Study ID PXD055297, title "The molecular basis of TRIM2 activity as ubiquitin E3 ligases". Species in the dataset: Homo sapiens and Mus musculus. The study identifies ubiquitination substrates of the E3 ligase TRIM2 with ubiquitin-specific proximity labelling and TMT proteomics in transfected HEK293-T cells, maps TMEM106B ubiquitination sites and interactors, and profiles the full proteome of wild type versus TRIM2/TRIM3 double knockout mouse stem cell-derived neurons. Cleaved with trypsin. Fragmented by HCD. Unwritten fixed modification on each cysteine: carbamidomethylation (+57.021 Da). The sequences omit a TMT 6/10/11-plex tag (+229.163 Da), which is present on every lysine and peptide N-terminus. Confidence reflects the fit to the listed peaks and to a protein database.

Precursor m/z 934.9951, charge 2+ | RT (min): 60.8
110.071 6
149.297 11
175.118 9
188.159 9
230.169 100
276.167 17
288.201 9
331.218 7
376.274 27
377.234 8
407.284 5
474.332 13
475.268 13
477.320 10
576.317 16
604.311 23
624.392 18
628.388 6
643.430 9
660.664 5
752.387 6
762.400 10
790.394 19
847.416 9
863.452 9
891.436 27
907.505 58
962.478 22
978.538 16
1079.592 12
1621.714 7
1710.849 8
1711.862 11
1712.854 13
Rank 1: TGSEWTAPGEFTK
Chance of being right: 0.99
Modifications: only the fixed ones
Formula: C79[13C]8H131N17[15N]2O26
Explained intensity: 69%
Measured neutral mass: 1867.976 Da
Fragment matches: {"230.169": "tag ion", "331.218": "b1", "376.274": "y1", "475.268": "b3", "477.320": "y2", "576.317": "a4", "604.311": "b4", "624.392": "y3", "762.400": "a5", "790.394": "b5", "891.436": "b6", "907.505": "y6", "962.478": "b7", "978.538": "y7", "1079.592": "y8"}